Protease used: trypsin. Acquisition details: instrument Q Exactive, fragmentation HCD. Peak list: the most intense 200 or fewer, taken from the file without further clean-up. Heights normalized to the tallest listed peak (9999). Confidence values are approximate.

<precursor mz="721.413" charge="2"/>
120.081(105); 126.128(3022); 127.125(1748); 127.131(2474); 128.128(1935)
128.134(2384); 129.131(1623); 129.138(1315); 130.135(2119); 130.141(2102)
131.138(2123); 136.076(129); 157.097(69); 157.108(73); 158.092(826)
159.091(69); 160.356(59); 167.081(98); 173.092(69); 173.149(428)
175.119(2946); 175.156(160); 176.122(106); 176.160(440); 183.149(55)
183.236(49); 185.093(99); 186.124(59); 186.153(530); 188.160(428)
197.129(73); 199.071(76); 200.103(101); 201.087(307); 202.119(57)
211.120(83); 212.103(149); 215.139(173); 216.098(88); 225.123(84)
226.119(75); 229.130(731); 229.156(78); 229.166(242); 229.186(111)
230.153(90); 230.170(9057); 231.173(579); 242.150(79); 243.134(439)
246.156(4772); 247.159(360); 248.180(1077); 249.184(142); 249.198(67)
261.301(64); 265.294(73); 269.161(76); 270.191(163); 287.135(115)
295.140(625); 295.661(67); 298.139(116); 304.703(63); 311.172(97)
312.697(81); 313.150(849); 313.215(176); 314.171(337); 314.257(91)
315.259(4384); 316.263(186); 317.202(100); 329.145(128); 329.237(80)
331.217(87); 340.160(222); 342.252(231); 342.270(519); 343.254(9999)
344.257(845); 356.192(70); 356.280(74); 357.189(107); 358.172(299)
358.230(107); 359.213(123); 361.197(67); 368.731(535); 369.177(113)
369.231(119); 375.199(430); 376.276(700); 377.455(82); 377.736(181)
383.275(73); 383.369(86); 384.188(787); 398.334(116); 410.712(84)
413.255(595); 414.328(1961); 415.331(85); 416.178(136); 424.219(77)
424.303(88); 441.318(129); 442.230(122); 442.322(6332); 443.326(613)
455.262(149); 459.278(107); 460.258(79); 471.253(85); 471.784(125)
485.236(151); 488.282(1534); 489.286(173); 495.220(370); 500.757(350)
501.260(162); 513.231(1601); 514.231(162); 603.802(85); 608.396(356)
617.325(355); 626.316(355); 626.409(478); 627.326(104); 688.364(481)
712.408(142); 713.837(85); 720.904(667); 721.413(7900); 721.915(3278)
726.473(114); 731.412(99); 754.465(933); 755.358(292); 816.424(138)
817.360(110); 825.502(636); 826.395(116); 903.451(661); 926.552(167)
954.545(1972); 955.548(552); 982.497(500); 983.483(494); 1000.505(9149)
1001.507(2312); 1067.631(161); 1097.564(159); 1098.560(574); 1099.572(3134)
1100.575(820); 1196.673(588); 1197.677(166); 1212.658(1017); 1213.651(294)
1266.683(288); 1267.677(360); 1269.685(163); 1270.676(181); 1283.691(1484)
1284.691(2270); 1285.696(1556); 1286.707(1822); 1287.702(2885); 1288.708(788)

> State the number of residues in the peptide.
A total of 11 residues.

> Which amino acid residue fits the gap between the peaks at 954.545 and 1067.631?
Observed difference: 113.086. Matching residue: leucine or isoleucine (L/I). Residue mass: 113.084.

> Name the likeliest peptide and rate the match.
[+229.1629]-LVPSQAEIEAR
Estimated confidence: 0.99

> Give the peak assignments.
reporter 126.128
reporter 127.125
reporter 127.131
reporter 128.128
reporter 128.134
reporter 129.131
reporter 129.138
reporter 130.135
reporter 130.141
reporter 131.138
PS-28 internal 157.097
y1-18 157.108
y1-17 158.092
PS-18 internal 167.081
AE-28 internal 173.092
y1 175.119
y1+i 176.122
PS internal 185.093
VP internal 197.129
QA internal 200.103
AE internal 201.087
EI-28 internal 215.139
SQ internal 216.098
EI-18 internal 225.123
y2-17 229.130
cleaved tag 230.170
cleaved tag+i 231.173
EI internal 243.134
y2 246.156
y2+i 247.159
SQA internal 287.135
PSQ-18 internal 295.140
PSQ internal 313.150
AEI internal 314.171
a1 315.259
a1+i 316.263
QAE internal 329.145
b1 343.254
b1+i 344.257
y3-18 357.189
y3-17 358.172
y3 375.199
PSQA internal 384.188
a2 414.328
a2+i 415.331
SQAE internal 416.178
QAEI internal 442.230
b2 442.322
b2+i 443.326
y4-17 471.253
y4 488.282
y4+i 489.286
y9^2 500.757
y9^2+i 501.260
PSQAE internal 513.231
PSQAE internal+i 514.231
b4-18 608.396
y5 617.325
PSQAEI internal 626.316
b4 626.409
y6 688.364
precursor-18^2 712.408
precursor^2 721.413
precursor^2+i 721.915
a5 726.473
b5 754.465
y7 816.424
b6 825.502
y8 903.451
a7 926.552
b7 954.545
b7+i 955.548
y9-18 982.497
y9-17 983.483
y9 1000.505
y9+i 1001.507
b8 1067.631
y10 1099.572
y10+i 1100.575
b9 1196.673
b9+i 1197.677

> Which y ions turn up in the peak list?
y1, y2, y3, y4, y5, y6, y7, y8, y9 and y10.